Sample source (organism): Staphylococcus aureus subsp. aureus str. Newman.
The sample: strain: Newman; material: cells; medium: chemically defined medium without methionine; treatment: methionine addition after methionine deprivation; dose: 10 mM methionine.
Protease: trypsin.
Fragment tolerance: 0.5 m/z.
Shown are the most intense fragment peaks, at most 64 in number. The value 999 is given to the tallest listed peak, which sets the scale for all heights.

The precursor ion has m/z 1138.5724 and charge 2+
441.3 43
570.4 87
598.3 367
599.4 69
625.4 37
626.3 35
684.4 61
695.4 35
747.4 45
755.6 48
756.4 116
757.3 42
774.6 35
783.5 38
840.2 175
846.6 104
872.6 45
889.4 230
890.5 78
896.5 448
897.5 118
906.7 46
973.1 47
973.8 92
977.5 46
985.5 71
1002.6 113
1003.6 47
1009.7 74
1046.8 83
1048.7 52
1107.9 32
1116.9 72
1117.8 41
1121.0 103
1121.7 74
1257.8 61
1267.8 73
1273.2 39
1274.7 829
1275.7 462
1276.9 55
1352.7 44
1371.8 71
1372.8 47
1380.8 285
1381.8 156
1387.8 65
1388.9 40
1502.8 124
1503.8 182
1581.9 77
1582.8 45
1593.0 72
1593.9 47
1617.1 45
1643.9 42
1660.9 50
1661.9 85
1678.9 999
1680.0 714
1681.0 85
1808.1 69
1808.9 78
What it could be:
  IAFHEPPINTFLPDSTYWK (secure, 99%)
PTMs: none
Formula: C110H154N24O29
Theoretical neutral mass: 2275.1314 Da
Precursor error: -0.5 ppm
Protein: Uncharacterized hydrolase SAV2581 (SAV2581, Q99R57)
Location: 123-141
What each peak is: 441.3 (a4), 570.4 (a5), 598.3 (b5), 599.4 (b5 isotope), 684.4 (y5), 695.4 (b6), 774.6 (b7-H2O), 840.2 (y14++), 896.5 (y7), 897.5 (y7 isotope), 1002.6 (b9-NH3), 1003.6 (b9-NH3 isotope), 1046.8 (y17++), 1257.8 (y10), 1267.8 (b11), 1371.8 (y11), 1372.8 (y11 isotope), 1380.8 (b12), 1381.8 (b12 isotope), 1581.9 (y13), 1582.8 (y13 isotope), 1593.0 (b14), 1593.9 (b14 isotope), 1660.9 (y14-H2O), 1661.9 (b15-H2O or y14-NH3), 1678.9 (y14), 1808.1 (y15), 1808.9 (y15 isotope)